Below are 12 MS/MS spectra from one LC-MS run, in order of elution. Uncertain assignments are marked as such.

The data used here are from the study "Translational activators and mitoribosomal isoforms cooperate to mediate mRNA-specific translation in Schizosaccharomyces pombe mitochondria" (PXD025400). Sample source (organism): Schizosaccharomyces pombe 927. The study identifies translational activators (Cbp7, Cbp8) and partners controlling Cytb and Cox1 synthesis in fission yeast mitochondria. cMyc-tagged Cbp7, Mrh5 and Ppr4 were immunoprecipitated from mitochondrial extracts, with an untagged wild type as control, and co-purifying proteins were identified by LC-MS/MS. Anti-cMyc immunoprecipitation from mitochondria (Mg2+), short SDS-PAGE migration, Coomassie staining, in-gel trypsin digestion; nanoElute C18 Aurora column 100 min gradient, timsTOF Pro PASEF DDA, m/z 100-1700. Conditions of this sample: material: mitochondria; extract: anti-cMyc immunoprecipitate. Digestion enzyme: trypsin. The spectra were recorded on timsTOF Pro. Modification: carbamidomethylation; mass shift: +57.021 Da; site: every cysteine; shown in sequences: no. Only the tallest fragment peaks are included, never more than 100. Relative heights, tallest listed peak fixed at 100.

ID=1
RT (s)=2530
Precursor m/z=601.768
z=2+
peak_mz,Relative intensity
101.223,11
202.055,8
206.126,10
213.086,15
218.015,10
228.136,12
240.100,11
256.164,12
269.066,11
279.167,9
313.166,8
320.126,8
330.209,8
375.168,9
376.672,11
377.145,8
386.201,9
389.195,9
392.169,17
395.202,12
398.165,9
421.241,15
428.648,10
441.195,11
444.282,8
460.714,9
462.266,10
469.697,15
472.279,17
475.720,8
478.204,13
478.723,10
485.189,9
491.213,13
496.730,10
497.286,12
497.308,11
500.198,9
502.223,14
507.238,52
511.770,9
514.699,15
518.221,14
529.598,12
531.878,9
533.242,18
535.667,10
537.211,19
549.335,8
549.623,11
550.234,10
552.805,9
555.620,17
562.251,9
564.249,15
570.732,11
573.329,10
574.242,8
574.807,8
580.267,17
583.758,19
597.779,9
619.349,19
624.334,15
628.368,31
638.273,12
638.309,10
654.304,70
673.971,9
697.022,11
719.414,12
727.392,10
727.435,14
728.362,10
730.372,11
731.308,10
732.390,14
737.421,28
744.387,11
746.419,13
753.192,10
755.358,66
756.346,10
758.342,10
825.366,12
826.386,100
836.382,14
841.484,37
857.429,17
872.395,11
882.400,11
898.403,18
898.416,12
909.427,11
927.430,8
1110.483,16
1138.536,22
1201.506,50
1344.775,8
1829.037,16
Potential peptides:
1. GATM[Oxidation]ATFGGMSR, probability 90%
Molecular formula: C48H79N15O17S2; Intensity explained: 23%; Cleavages seen: 4 of 11; Residues the ladder does not order: G1-M4, G8-R12
Identified fragments: 320.126 (int ATM[Oxidation]) | 377.145 (b4) | 478.204 (y9-H2O²⁺) | 507.238 (y5) | 564.249 (y11-H2O²⁺) | 654.304 (y6) | 755.358 (y7) | 826.386 (y8) | 909.427 (y9-CH4SO)

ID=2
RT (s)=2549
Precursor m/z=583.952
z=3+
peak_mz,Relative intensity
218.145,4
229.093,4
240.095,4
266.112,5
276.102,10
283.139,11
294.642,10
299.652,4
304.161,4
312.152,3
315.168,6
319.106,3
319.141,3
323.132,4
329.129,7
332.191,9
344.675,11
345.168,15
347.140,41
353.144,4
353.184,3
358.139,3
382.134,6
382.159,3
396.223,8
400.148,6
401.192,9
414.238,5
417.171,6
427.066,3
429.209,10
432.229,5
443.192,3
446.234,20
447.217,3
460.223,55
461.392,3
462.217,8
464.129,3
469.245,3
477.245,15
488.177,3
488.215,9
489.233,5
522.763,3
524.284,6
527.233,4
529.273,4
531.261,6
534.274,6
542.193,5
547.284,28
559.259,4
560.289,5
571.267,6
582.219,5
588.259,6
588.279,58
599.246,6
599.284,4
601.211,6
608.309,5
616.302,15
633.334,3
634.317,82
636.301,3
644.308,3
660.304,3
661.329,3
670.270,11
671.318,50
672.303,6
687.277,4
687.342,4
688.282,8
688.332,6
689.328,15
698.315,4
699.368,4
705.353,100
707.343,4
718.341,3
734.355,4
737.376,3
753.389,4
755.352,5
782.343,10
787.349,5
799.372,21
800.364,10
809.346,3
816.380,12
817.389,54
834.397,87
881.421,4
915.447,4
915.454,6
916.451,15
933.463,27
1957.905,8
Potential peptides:
1. M[Oxidation]QALQTQVEASTNNAK, probability 99%
Molecular formula: C70H120N22O28S; Intensity explained: 73%; Cleavages seen: 12 of 15; Residues the ladder does not order: M1-Q2, N14-K16
Identified fragments: 229.093 (int NN) | 276.102 (b2) | 283.139 (b3-CH4SO) | 315.168 (y3-NH3) | 319.141 (a3) | 329.129 (b3-H2O) | 332.191 (y3) | 347.140 (b3) | 353.184 (y7²⁺) | 396.223 (b4-CH4SO) | 414.238 (int ALQT) | 417.171 (int STNN) | 429.209 (y4-NH3) | 432.229 (a4) | 443.192 (b4-NH3) | 446.234 (y4) | 460.223 (b4) | 524.284 (b5-CH4SO) | 529.273 (y5-H2O) | 531.261 (y10²⁺) | 547.284 (y5) | 560.289 (a5) | 588.279 (b5) | 616.302 (y6-H2O) | 634.317 (y6) | 661.329 (a6) | 671.318 (b6-H2O) | 672.303 (b6-NH3) | 687.342 (y7-H2O) | 688.332 (y7-NH3) | 689.328 (b6) | 705.353 (y7) | 753.389 (b7-CH4SO) | 799.372 (b7-H2O) | 800.364 (b7-NH3) | 816.380 (y8-H2O) | 817.389 (b7) | 834.397 (y8) | 915.454 (y9-H2O) | 916.451 (b8) | 933.463 (y9)

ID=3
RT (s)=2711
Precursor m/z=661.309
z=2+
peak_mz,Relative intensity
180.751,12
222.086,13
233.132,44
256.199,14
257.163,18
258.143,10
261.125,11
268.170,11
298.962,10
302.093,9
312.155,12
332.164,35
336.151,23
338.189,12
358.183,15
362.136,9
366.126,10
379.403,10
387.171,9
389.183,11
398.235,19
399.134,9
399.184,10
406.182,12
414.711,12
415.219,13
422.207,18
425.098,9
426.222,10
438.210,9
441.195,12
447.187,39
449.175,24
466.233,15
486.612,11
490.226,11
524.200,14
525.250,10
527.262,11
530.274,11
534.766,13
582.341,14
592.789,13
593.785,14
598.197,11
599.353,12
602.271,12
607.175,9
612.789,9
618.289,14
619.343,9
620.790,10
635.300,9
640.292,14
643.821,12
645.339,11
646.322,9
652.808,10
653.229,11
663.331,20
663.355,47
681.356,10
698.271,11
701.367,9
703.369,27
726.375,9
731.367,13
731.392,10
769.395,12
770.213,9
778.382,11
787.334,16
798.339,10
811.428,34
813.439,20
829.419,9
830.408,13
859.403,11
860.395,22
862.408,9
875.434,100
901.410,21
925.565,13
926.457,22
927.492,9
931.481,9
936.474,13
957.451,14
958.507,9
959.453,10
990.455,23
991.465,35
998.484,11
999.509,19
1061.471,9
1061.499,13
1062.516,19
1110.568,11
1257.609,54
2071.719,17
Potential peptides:
1. M[Oxidation]IADPDQLM[Oxidation]QK, probability 99%
Molecular formula: C54H92N14O20S2; Intensity explained: 32%; Cleavages seen: 7 of 10; Residues the ladder does not order: M1-I2, M9-K11
Identified fragments: 233.132 (a2) | 257.163 (y2-H2O) | 258.143 (y2-NH3) | 261.125 (b2) | 332.164 (b3) | 389.183 (int QLM[Oxidation]) | 422.207 (y3) | 438.210 (y7²⁺) | 447.187 (b4) | 599.353 (y5-CH4SO) | 646.322 (y5-NH3) | 652.808 (prec-NH3²⁺) | 663.355 (y5) | 778.382 (y6) | 787.334 (b7) | 811.428 (y7-CH4SO) | 875.434 (y7) | 926.457 (y8-CH4SO) | 990.455 (y8) | 1061.499 (y9)

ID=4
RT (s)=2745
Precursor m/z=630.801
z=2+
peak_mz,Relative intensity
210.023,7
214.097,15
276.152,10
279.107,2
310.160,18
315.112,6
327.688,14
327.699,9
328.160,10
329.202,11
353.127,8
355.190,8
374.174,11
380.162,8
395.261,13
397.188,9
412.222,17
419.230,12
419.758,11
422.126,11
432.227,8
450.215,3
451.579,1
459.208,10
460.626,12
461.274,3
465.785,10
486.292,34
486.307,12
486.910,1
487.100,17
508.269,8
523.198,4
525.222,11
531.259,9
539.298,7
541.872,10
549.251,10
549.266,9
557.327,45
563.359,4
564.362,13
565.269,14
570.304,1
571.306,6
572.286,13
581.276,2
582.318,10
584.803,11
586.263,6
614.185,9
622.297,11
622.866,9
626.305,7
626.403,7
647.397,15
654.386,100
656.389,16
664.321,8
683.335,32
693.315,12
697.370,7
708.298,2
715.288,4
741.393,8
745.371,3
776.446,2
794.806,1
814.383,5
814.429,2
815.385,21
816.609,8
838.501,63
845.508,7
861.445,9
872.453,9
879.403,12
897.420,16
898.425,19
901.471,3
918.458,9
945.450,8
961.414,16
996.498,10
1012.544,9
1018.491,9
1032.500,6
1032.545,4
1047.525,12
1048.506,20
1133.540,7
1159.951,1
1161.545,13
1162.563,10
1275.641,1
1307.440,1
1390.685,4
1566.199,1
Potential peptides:
1. VTVM[Oxidation]MGGSAYTK, probability 85%
Molecular formula: C53H89N13O18S2; Intensity explained: 9%; Cleavages seen: 5 of 11; Residues the ladder does not order: T2-V3, G7-K12
Identified fragments: 581.276 (y11²⁺) | 622.297 (prec-NH3²⁺) | 626.305 (y6) | 683.335 (y7) | 814.383 (y8) | 897.420 (y9-CH4SO) | 961.414 (y9) | 1161.545 (y11)

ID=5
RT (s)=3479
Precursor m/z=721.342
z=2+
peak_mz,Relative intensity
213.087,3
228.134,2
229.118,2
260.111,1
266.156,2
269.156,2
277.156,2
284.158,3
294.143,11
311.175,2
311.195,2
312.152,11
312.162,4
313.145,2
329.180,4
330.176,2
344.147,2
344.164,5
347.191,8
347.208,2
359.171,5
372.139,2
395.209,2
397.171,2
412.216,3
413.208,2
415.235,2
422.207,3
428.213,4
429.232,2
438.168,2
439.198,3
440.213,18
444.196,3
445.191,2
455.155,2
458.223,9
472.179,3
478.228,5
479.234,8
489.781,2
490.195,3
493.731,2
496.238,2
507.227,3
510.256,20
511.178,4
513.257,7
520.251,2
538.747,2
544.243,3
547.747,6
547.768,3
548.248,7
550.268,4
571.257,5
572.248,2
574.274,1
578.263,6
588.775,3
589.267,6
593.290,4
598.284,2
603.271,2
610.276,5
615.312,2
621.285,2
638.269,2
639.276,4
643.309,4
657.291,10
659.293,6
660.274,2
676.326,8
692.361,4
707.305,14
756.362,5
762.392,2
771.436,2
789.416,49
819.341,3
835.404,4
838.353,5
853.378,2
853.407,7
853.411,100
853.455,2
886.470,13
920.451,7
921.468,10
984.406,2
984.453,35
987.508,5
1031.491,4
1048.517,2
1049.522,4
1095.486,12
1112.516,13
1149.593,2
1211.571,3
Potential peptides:
1. ETVQMPVM[Oxidation]YAEK, probability 99%
Molecular formula: C62H100N14O21S2; Intensity explained: 63%; Cleavages seen: 8 of 11; Residues the ladder does not order: E1-T2, A10-K12
Identified fragments: 213.087 (b2-H2O) | 228.134 (int VQ) | 312.152 (b3-H2O) | 329.180 (y3-H2O) | 344.164 (int PVM[Oxidation]) | 347.191 (y3) | 440.213 (b4-H2O) | 458.223 (b4) | 507.227 (int PVM[Oxidation]Y) | 510.256 (y4) | 547.747 (y9-H2O²⁺) | 548.248 (y9-NH3²⁺) | 571.257 (b5-H2O) | 572.248 (b5-NH3) | 578.263 (int PVM[Oxidation]YA) | 589.267 (b5) | 593.290 (y5-CH4SO) | 639.276 (y5-H2O) | 657.291 (y5) | 692.361 (y6-CH4SO) | 707.305 (int PVM[Oxidation]YAE) | 756.362 (y6) | 789.416 (y7-CH4SO) | 835.404 (y7-H2O) | 853.411 (y7) | 920.451 (y8-CH4SO) | 984.453 (y8) | 1031.491 (b9-CH4SO) | 1048.517 (y9-CH4SO) | 1095.486 (b9) | 1112.516 (y9) | 1211.571 (y10)

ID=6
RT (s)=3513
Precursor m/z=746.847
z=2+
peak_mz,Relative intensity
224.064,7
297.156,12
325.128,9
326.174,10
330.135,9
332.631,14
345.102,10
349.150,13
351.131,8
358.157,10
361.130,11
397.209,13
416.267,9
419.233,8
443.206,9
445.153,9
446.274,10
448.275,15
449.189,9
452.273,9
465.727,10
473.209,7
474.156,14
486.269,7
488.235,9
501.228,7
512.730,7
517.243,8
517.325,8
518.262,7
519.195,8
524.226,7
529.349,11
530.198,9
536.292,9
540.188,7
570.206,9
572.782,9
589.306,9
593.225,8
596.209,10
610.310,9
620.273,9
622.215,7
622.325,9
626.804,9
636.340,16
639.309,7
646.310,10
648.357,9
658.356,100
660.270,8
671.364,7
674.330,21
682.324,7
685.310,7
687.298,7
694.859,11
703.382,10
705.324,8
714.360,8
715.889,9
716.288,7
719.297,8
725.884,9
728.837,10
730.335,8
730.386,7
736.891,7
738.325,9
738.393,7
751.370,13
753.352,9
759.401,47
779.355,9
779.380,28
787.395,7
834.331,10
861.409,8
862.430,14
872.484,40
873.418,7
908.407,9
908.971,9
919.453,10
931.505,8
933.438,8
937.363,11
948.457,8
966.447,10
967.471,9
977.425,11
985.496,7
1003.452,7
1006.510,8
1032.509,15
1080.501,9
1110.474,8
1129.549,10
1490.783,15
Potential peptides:
1. TNMNCLTPDASLR, probability 99%
Molecular formula: C59H101N19O22S2; Intensity explained: 22%; Cleavages seen: 6 of 12; Residues the ladder does not order: T1-N2, M3-N4, P8-D9, A10-R13
Identified fragments: 446.274 (y4) | 639.309 (y11²⁺) | 658.356 (y6) | 716.288 (b6-H2O) | 738.325 (prec-NH3²⁺) | 759.401 (y7) | 872.484 (y8) | 1032.509 (y9) | 1129.549 (y10-NH3)

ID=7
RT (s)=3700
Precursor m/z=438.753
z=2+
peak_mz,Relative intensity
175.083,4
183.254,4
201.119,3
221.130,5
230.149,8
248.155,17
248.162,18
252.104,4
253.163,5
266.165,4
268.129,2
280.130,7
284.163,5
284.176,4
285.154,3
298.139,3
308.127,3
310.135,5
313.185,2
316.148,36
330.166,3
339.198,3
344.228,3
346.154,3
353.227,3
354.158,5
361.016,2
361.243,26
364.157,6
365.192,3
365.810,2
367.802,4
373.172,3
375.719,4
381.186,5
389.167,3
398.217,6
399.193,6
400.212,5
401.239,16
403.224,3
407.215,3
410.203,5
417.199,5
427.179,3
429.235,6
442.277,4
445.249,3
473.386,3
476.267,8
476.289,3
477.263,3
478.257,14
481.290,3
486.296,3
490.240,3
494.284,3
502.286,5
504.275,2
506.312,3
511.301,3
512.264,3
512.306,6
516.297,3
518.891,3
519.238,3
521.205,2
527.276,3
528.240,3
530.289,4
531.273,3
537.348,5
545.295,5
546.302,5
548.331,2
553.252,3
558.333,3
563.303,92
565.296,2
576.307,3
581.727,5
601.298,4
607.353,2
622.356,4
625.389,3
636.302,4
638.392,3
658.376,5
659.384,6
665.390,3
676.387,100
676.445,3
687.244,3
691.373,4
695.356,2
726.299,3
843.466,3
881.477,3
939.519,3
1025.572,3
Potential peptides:
1. SIISDLTK, probability 85%
Molecular formula: C38H69N9O14; Intensity explained: 50%; Cleavages seen: 5 of 7; Residues the ladder does not order: S1-I2, T7-K8
Identified fragments: 230.149 (y2-H2O) | 248.162 (y2) | 298.139 (int ISD-H2O) | 316.148 (int ISD) | 330.166 (int DLT) | 361.243 (y3) | 401.239 (b4) | 417.199 (int SDLT) | 429.235 (int IISD) | 476.267 (y4) | 545.295 (y5-H2O) | 563.303 (y5) | 658.376 (y6-H2O) | 676.387 (y6)

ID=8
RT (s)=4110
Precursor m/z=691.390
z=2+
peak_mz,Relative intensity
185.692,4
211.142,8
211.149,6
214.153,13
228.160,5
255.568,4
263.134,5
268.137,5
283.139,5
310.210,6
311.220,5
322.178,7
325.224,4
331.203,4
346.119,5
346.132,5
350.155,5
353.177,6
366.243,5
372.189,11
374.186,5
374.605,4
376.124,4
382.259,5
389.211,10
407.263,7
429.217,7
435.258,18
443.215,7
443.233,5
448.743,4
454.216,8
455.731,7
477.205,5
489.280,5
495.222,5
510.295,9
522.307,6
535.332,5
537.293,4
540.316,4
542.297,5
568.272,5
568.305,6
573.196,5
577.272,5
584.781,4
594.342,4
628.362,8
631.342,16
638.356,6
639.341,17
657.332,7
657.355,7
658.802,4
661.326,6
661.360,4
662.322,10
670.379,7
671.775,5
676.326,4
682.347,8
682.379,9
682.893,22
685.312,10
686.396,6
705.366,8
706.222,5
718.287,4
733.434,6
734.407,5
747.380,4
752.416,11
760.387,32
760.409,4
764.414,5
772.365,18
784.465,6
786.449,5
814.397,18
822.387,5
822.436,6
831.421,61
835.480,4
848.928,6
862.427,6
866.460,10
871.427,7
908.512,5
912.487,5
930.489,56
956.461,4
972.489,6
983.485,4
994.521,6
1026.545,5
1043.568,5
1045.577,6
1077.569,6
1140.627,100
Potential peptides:
1. QLPIVAEELNQK, probability 99%
Molecular formula: C61H104N16O20; Intensity explained: 45%; Cleavages seen: 7 of 11; Residues the ladder does not order: Q1-L2, E8-L9, N10-K12
Identified fragments: 211.142 (int LP) | 214.153 (a2) | 322.178 (b3-NH3) | 372.189 (y3-NH3) | 389.211 (y3) | 435.258 (b4-NH3) | 443.215 (int AEEL) | 510.295 (int PIVAE) | 631.342 (y5) | 682.379 (prec-H2O²⁺) | 734.407 (b7-NH3) | 760.387 (y6) | 814.397 (y7-NH3) | 831.421 (y7) | 912.487 (y8-H2O) | 930.489 (y8) | 1026.545 (y9-NH3) | 1043.568 (y9) | 1140.627 (y10)

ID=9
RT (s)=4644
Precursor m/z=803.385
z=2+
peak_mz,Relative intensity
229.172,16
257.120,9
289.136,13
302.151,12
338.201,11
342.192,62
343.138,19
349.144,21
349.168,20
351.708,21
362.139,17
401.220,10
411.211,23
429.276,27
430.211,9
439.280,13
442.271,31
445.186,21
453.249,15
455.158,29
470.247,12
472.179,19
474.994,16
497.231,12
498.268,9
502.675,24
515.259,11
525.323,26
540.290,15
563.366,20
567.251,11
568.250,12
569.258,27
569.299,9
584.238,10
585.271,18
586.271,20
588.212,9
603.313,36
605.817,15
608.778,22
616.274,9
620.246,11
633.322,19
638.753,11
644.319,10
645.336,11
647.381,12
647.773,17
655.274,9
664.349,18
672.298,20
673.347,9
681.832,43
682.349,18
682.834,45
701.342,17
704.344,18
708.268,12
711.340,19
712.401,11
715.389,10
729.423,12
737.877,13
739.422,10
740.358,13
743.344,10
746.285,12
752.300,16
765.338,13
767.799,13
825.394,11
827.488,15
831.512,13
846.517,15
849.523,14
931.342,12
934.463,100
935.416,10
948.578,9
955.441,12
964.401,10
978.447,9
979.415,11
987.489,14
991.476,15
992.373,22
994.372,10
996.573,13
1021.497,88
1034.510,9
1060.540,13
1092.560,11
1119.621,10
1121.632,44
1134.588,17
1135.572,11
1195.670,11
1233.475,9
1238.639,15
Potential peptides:
1. NEPMISPFSADLER, probability 90%
Molecular formula: C69H108N18O24S; Intensity explained: 24%; Cleavages seen: 6 of 13; Residues the ladder does not order: N1-E2, P7-S9, A10-R14
Identified fragments: 455.158 (b4-NH3) | 472.179 (b4) | 567.251 (b5-H2O) | 568.250 (b5-NH3) | 585.271 (b5) | 603.313 (y5) | 633.322 (y11²⁺) | 655.274 (b6-NH3) | 672.298 (b6) | 681.832 (y12²⁺) | 934.463 (y8) | 1021.497 (y9) | 1134.588 (y10)

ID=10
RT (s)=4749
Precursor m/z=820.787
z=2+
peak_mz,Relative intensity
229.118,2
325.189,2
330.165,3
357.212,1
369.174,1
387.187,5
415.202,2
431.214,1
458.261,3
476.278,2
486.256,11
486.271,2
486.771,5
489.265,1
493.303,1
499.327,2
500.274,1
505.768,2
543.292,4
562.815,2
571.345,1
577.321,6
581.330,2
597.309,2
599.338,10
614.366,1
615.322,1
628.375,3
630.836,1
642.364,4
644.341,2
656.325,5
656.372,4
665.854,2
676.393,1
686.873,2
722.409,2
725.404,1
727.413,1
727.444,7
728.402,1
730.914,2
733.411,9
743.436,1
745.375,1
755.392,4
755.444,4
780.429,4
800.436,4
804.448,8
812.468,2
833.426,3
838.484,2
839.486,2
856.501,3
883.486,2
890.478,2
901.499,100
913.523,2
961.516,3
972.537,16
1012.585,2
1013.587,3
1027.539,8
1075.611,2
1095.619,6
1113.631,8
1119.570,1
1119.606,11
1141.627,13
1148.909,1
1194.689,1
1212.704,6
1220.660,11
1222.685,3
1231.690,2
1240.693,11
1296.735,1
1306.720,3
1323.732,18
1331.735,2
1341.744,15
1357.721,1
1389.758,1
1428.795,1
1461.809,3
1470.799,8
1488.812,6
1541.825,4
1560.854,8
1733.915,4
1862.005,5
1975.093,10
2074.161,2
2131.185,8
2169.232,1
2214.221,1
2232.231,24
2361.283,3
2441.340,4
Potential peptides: unidentified

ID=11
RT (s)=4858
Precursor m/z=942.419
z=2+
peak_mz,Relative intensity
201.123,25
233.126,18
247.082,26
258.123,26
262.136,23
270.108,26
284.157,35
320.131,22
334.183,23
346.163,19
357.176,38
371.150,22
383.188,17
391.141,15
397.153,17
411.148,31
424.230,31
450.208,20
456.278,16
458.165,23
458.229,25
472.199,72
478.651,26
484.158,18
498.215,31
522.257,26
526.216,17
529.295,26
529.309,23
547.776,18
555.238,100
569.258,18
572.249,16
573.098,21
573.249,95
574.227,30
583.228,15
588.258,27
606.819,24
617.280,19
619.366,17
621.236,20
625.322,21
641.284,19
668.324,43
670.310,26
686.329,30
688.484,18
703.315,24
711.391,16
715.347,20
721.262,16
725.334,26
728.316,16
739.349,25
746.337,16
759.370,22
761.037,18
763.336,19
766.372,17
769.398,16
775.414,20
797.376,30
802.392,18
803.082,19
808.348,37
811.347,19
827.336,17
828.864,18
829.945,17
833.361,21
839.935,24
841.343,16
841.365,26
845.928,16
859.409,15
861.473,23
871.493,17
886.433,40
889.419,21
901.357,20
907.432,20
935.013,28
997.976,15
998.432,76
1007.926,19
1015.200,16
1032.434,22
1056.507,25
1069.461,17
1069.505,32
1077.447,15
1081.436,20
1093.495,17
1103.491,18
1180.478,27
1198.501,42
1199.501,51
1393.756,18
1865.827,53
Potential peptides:
1. DLQDTIEASDANMFADK, probability 99%
Molecular formula: C78H122N20O32S; Intensity explained: 29%; Cleavages seen: 8 of 16; Residues the ladder does not order: D1-Q3, S9-A11, N12-A15, D16-K17
Identified fragments: 201.123 (a2) | 262.136 (y2) | 357.176 (b3) | 472.199 (b4) | 555.238 (b5-H2O) | 573.249 (b5) | 668.324 (b6-H2O) | 686.329 (b6) | 725.334 (y6) | 797.376 (b7-H2O) | 886.433 (b8) | 998.432 (y9) | 1069.461 (y10) | 1180.478 (y11-H2O) | 1198.501 (y11) | 1199.501 (y11 13C)

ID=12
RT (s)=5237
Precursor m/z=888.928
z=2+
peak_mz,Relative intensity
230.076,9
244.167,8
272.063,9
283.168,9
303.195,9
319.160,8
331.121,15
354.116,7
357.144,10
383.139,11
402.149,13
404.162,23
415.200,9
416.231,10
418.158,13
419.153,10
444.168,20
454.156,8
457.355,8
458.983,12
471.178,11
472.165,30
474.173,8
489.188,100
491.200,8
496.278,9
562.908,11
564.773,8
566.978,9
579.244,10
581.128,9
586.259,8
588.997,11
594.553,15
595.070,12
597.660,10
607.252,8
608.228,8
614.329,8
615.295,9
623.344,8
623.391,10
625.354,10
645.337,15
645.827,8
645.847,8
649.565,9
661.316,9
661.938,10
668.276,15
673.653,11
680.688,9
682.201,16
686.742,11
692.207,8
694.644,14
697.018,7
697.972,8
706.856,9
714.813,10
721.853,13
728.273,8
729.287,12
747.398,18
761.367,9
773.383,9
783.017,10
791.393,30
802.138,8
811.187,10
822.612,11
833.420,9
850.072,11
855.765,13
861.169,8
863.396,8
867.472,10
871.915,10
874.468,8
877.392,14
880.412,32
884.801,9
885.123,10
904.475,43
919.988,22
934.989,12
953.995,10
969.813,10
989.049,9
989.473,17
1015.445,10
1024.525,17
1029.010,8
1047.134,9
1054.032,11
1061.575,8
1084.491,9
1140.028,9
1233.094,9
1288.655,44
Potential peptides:
1. STDNAPMGVLEFVDGPK, probability 90%
Molecular formula: C77H121N19O27S; Intensity explained: 27%; Cleavages seen: 5 of 16; Residues the ladder does not order: S1-N4, P6-V9, E11-G15, P16-K17
Identified fragments: 244.167 (y2) | 418.158 (b4) | 471.178 (b5-H2O) | 472.165 (b5-NH3) | 489.188 (b5) | 645.337 (y6-NH3) | 773.383 (y7-H2O) | 791.393 (y7) | 880.412 (prec-NH3²⁺) | 904.475 (y8) | 1288.655 (y12)